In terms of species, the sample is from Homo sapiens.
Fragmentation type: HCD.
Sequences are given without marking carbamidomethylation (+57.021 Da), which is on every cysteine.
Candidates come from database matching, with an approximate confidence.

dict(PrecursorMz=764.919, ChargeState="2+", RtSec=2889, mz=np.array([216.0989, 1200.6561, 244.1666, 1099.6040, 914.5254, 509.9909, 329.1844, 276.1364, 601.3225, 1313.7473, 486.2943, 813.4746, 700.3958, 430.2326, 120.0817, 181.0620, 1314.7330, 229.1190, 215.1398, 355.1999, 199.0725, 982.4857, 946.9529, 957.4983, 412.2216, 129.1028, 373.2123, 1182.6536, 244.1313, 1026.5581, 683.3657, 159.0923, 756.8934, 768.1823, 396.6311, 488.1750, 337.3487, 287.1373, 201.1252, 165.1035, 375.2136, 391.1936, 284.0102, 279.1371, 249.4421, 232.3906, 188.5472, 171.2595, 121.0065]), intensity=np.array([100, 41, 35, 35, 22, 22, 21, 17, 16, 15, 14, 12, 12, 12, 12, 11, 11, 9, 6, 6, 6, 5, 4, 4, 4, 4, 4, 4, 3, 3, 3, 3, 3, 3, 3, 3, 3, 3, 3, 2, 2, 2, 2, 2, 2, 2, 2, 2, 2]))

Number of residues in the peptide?
A total of 14 residues.

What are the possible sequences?
SQLTGQTLVDLEPK - near certain

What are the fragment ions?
{"y2": 244.1666, "y3": 373.2123, "y4": 486.2943, "y5": 601.3225, "y6": 700.3958, "y7": 813.4746, "y8": 914.5254, "y10": 1099.6040, "y11": 1200.6561, "y12": 1313.7473, "b2": 216.0989, "b3": 329.1844, "b4": 430.2326, "y1-H2O": 129.1028, "y3-H2O": 355.1999, "y6-NH3": 683.3657, "y11-H2O": 1182.6536, "b2-NH3": 199.0725, "b4-H2O": 412.2216, "int. DL-CO": 201.1252, "int. LT": 215.1398, "int. DL": 229.1190, "int. TGQ": 287.1373}